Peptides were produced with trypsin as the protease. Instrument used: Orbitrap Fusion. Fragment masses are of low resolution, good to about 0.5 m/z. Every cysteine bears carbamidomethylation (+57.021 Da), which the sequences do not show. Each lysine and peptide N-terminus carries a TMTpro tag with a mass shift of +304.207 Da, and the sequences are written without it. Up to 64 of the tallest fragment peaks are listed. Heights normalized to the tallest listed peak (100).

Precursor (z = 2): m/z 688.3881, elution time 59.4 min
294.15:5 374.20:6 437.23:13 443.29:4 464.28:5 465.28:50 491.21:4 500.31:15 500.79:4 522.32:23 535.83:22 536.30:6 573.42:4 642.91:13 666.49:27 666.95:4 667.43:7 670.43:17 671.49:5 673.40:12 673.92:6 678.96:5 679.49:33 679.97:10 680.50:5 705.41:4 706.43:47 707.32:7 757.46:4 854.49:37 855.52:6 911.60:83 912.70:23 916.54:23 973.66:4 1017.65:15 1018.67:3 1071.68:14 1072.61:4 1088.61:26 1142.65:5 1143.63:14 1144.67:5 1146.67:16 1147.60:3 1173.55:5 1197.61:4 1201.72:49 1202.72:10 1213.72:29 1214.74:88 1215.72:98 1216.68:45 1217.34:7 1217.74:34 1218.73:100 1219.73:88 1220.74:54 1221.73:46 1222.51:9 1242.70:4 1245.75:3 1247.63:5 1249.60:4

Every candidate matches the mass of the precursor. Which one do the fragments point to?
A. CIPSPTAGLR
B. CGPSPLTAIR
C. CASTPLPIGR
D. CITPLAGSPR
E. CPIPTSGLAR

Which one? B, CGPSPLTAIR. Matching the b and y ions to the spectrum gives 4 for A, 12 for B, 5 for C, 5 for D and 4 for E.

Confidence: confident, 99%
Annotated peaks: y_5 (573.42), y_6 (670.43), y_7 (757.46), y_8 (854.49), y_9 (911.60), b_1 (465.28), b_2 (522.32), b_4 (706.43), b_6 (916.54), b_7 (1017.65), b_8 (1088.61), b_9 (1201.72), y_4-17 (443.29), a_1 (437.23), precursor-18^2+ (679.49), y_6 13C (671.49), b_4 13C (707.32), y_8 13C (855.52), y_9 13C (912.70), b_7 13C (1018.67), b_9 13C (1202.72)